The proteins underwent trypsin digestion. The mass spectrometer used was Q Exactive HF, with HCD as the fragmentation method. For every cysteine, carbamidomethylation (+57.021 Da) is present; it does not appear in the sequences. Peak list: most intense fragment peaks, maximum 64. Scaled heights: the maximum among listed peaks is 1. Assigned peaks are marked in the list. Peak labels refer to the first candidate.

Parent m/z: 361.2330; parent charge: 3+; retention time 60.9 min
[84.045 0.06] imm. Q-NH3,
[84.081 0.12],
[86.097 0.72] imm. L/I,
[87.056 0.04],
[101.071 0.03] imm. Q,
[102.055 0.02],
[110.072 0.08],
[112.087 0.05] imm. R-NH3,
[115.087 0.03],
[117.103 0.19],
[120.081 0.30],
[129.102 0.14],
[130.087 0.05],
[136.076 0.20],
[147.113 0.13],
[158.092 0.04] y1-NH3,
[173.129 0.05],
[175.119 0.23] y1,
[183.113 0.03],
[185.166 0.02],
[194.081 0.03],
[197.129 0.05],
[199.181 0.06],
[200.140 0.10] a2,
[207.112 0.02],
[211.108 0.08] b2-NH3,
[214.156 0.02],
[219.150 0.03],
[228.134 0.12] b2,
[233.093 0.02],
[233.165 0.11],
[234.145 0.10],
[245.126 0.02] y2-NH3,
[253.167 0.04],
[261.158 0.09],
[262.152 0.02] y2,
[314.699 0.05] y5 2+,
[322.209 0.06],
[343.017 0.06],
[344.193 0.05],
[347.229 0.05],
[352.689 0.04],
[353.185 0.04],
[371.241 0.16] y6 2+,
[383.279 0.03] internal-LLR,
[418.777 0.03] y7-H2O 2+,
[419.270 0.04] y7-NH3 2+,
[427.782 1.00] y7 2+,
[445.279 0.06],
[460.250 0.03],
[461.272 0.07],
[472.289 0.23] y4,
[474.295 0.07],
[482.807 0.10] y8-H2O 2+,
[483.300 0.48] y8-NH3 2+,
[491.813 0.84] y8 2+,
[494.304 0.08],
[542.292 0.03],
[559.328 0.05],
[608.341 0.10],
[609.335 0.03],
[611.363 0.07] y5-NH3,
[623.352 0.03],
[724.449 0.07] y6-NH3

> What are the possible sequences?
{"VQLLRPLSR": "confident"}

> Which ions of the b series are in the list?
b2.

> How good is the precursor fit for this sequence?
The calculated value is m/z 361.2329, and the resulting error is +0.4 ppm.

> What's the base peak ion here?
The identity of the m/z 427.782 peak is y7 2+: the last 7 residues (LLRPLSR), charge 2+.